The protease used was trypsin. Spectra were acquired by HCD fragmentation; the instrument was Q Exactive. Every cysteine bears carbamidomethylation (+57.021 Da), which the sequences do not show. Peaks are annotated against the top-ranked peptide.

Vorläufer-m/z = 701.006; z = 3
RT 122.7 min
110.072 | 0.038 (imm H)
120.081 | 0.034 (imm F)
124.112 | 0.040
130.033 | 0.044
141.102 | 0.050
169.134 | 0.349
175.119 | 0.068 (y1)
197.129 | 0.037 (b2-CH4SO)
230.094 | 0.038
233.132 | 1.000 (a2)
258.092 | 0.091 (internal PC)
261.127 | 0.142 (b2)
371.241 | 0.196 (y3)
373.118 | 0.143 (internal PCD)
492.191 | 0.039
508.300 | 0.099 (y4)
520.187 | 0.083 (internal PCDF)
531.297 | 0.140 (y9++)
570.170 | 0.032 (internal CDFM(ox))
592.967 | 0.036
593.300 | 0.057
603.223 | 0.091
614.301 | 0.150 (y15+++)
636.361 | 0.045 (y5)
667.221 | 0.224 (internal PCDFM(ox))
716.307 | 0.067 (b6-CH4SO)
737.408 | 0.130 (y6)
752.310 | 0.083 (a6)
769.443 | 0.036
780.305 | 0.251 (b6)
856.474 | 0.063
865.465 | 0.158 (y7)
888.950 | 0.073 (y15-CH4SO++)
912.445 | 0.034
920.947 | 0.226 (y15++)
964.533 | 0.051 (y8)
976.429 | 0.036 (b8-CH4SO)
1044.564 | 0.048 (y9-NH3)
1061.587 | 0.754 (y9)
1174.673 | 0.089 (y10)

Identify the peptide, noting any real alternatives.
1) M(ox)IPCDFM(ox)IPVQTQHPVR (very high, 99%)